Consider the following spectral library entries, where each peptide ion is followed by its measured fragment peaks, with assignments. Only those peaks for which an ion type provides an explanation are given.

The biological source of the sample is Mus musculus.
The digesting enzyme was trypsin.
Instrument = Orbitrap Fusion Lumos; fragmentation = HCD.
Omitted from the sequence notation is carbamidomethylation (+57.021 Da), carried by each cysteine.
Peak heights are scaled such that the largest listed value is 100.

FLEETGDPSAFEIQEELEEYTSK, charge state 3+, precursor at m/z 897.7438
(101.071,7) "Imm-Q"
(102.055,25) "Imm-E"
(120.081,100) "Imm-F"
(129.102,29) "y1-18"
(130.086,8) "y1-17"
(136.075,15) "Imm-Y"
(147.113,28) "y1"
(215.139,16) "internal LE-28"
(219.112,8) "internal AF"
(233.165,15) "a2"
(234.144,14) "y2"
(242.149,26) "internal IQ"
(243.134,14) "internal LE"
(258.108,12) "internal QE"
(261.158,20) "b2"
(277.116,14) "internal FE"
(335.191,14) "y3"
(390.201,9) "b3"
(498.254,39) "y4"
(756.340,33) "y6"
(792.334,13) "b7"
(869.425,30) "y7"
(998.459,13) "y8"
(1047.461,15) "b10"
(1127.508,27) "y9"
(1255.554,32) "y10"
(1323.567,11) "b12"
Certainty: 99%

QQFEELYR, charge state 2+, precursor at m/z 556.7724
(101.071,27) "a1"
(102.055,16) "Imm-E"
(120.081,100) "Imm-F"
(136.076,39) "Imm-Y"
(158.092,6) "y1-17"
(175.119,58) "y1"
(215.139,25) "internal EL-28"
(239.113,31) "b2-18"
(240.097,38) "b2-17"
(243.134,14) "internal EL"
(249.123,5) "internal FE-28"
(277.118,21) "internal FE"
(338.181,33) "y2"
(387.167,12) "b3-17"
(451.264,29) "y3"
(547.765,87) "precursor-18^2"
(580.309,43) "y4"
(691.341,15) "y5-18"
(709.350,36) "y5"
(856.418,75) "y6"
Certainty: 99%